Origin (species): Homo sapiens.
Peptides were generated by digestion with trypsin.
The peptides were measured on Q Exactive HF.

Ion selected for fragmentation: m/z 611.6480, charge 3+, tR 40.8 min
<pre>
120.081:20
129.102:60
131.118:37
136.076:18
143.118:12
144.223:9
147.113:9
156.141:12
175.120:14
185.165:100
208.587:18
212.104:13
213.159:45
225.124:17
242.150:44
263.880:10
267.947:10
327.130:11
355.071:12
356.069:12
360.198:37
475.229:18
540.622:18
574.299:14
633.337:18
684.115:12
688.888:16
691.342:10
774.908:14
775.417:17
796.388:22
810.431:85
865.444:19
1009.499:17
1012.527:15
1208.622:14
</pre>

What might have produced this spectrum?
IQPNDGPVFYKVDGQR
Posterior probability: 99%

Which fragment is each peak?
- F immonium, 120.08
- Y immonium, 136.08
- y1+, 175.12
- b2-NH3+, 225.12
- b2+, 242.15
- int. PND, 327.13
- y3+, 360.20
- y4+, 475.23
- y5+, 574.30
- y11++, 633.34
- y14++, 796.39
- y7+, 865.44
- y8+, 1012.53
- y10+, 1208.62

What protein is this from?
CB1 cannabinoid receptor-interacting protein 1 (CNRIP1, Q96F85), residues 16 to 31.

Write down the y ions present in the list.
y1, y3, y4, y5, y7, y8, y10, y11 and y14.

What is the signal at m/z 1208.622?
The signal at m/z 1208.622 is annotated y10+: the last 10 residues (PVFYKVDGQR), charge 1+.

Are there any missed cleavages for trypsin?
Yes, 1: after K11.